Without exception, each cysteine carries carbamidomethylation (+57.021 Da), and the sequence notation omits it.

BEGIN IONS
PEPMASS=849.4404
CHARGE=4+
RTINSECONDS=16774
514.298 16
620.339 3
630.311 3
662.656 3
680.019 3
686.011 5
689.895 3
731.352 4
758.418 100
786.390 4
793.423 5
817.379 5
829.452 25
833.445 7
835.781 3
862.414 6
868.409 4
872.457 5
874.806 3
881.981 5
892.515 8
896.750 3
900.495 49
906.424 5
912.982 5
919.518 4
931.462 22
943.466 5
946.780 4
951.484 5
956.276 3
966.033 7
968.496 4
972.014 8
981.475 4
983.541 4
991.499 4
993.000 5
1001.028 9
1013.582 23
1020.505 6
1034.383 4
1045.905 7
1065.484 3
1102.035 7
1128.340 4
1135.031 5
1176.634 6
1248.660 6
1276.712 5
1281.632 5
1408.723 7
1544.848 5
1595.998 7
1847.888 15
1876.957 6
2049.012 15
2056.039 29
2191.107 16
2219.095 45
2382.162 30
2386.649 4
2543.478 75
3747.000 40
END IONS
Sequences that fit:
1. LGYNSLGAFATINHLHFQAYYLAAPFPIER (confidence 0.90)
Matched intensity: 48%
Cleavages seen: 9 of 29
Neutral mass: 3393.732 Da
Fragment matches: y4 = 514.298, y6 = 758.418, y7 = 829.452, y8 = 900.495, y9 = 1013.582, y10 = 1176.634, y16²⁺ = 968.496, b18²⁺ = 993.000, b19 = 2056.039, b19³⁺ = 686.011, b20 = 2219.095, b21 = 2382.162, b9-NH3 = 906.424, a20 = 2191.107

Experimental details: The sample originates from Physcomitrium patens. Proteins were proteolysed with trypsin. Spectrometer: LTQ Orbitrap Velos.